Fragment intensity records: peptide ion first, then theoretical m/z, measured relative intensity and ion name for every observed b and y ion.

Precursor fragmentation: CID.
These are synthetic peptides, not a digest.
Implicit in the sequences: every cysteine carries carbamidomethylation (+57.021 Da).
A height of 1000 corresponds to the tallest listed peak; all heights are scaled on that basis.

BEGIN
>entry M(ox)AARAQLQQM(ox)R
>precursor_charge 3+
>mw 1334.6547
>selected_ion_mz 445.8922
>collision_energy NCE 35
mass/charge, Relative, annotation
290.1169, 133, b3
323.1605, 200, b6^2+
346.1814, 133, y5^2+
379.7025, 200, b7^2+
410.2107, 133, y6^2+
450.2129, 67, y3
523.7798, 133, y8^2+
559.2984, 1000, y9^2+
578.2715, 333, y4
594.8170, 467, y10^2+
645.3137, 133, b6
691.3556, 133, y5
END

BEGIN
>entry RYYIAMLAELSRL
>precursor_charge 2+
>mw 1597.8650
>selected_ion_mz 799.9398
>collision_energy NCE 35
mass/charge, Relative, annotation
288.2030, 30, y2
320.1717, 10, b2
375.2350, 120, y3
399.7020, 20, b6^2+
401.2451, 10, y7^2+
456.2440, 120, b7^2+
466.7653, 40, y8^2+
483.2350, 50, b3
488.3191, 400, y4
491.7626, 30, b8^2+
556.2839, 70, b9^2+
558.8259, 20, y10^2+
596.3191, 80, b4
617.3617, 100, y5
640.3575, 20, y11^2+
656.3419, 160, b11^2+
667.3562, 180, b5
688.3988, 120, y6
721.8892, 80, y12^2+
734.3925, 1000, b12^2+
911.4808, 220, b7
932.5234, 70, y8
982.5179, 160, b8
1003.5605, 160, y9
1111.5604, 740, b9
1116.6445, 140, y10
1224.6445, 130, b10
1279.7079, 140, y11
1311.6765, 70, b11
1442.7712, 190, y12
END

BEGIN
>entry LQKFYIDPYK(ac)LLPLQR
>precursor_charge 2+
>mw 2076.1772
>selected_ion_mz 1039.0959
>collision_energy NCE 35
mass/charge, Relative, annotation
370.2449, 10, b3
416.2616, 20, y3
513.3143, 220, y4
517.3133, 50, b4
536.8293, 10, y8^2+
626.3984, 70, y5
642.8691, 10, y10^2+
680.3766, 70, b5
739.4825, 70, y6
782.9423, 10, b12^2+
793.4607, 170, b6
831.4687, 10, b13^2+
888.0107, 30, b14^2+
908.4876, 530, b7
909.5880, 120, y7
918.5245, 180, y14^2+
1072.6514, 20, y8
1168.6038, 20, b9
1169.7041, 1000, y9
1284.7311, 320, y10
1338.7092, 50, b10
1397.8151, 170, y11
1451.7933, 50, b11
1560.8784, 190, y12
1564.8773, 180, b12
1707.9469, 110, y13
1775.0142, 20, b14
1836.0419, 20, y14
1903.0728, 30, b15
END

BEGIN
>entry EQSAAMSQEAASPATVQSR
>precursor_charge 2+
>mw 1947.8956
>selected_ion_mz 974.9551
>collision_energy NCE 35
mass/charge, Relative, annotation
390.2096, 90, y3
487.2147, 10, b5
489.2780, 50, y4
590.3256, 100, y5
618.2552, 40, b6
661.3628, 20, y6
705.2872, 20, b7
758.4155, 1000, y7
767.3699, 10, y15^2+
833.3458, 30, b8
845.4476, 780, y8
846.4045, 60, y17^2+
916.4847, 280, y9
962.3884, 60, b9
987.5218, 210, y10
1033.4255, 90, b10
1104.4626, 240, b11
1116.5643, 150, y11
1191.4946, 350, b12
1244.6229, 100, y12
1331.6550, 210, y13
1359.5845, 40, b14
1460.6322, 40, b15
1462.6954, 100, y14
1533.7325, 60, y15
1559.7006, 110, b16
1604.7697, 20, y16
1687.7592, 40, b17
END

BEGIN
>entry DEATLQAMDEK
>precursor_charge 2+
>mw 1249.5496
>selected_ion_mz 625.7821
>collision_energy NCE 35
mass/charge, Relative, annotation
245.0768, 391, b2
276.1554, 161, y2
316.1139, 264, b3
391.1823, 586, y3
417.1616, 356, b4
417.7049, 46, y7^2+
468.2288, 23, y8^2+
503.7473, 207, y9^2+
522.2228, 402, y4
530.2457, 276, b5
568.2686, 34, y10^2+
593.2599, 839, y5
658.3043, 218, b6
721.3185, 1000, y6
729.3414, 276, b7
834.4026, 805, y7
860.3818, 460, b8
935.4503, 724, y8
975.4088, 161, b9
1006.4874, 655, y9
1104.4514, 103, b10
END

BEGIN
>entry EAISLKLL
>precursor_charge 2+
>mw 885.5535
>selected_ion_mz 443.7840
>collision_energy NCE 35
mass/charge, Relative, annotation
132.1019, 60, y1
201.0870, 80, b2
243.6861, 30, y4^2+
245.1860, 110, y2
287.2021, 30, y5^2+
314.1711, 80, b3
321.6947, 20, b6^2+
343.7442, 140, y6^2+
373.2809, 1000, y3
378.2367, 30, b7^2+
379.2627, 40, y7^2+
401.2031, 70, b4
486.3650, 140, y4
514.2871, 20, b5
573.3970, 340, y5
642.3821, 50, b6
686.4811, 80, y6
755.4662, 80, b7
757.5182, 10, y7
END

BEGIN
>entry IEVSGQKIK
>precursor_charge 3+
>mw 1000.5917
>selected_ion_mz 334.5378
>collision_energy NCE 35
mass/charge, Relative, annotation
130.6021, 20, y2^2+
147.1128, 20, y1
243.1339, 260, b2
260.1969, 20, y2
287.1896, 20, y5^2+
371.7083, 80, b7^2+
380.2398, 1000, y7^2+
388.2918, 40, y3
428.2504, 20, b8^2+
444.7611, 740, y8^2+
573.3719, 40, y5
660.4039, 60, y6
END

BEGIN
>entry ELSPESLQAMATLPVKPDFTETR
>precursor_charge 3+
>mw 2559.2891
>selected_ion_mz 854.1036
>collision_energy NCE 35
mass/charge, Relative, annotation
330.1660, 22, b3
497.2536, 43, y8^2+
595.3142, 239, y10^2+
651.8563, 87, y11^2+
653.3253, 43, y5
702.3801, 109, y12^2+
737.8986, 87, y13^2+
803.4189, 130, y14^2+
838.9374, 239, y15^2+
865.4050, 65, y7
902.9667, 500, y16^2+
959.5088, 217, y17^2+
1003.0248, 391, y18^2+
1067.5460, 87, y19^2+
1116.0725, 1000, y20^2+
1159.5885, 587, y21^2+
END

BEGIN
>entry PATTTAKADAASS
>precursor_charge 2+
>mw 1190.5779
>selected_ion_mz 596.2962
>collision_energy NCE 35
mass/charge, Relative, annotation
193.0819, 152, y2
270.1448, 87, b3
335.1561, 43, y4
371.1925, 130, b4
411.2036, 43, y9^2+
450.1831, 22, y5
464.7404, 43, b10^2+
472.2402, 174, b5
500.2589, 370, b11^2+
512.2513, 152, y11^2+
521.2202, 174, y6
543.2773, 1000, b6
547.7698, 261, y12^2+
649.3151, 152, y7
671.3723, 130, b7
720.3522, 348, y8
742.4094, 152, b8
821.4000, 217, y9
857.4363, 217, b9
922.4476, 304, y10
928.4734, 304, b10
999.5106, 696, b11
1023.4953, 457, y11
1086.5426, 43, b12
1094.5323, 130, y12
END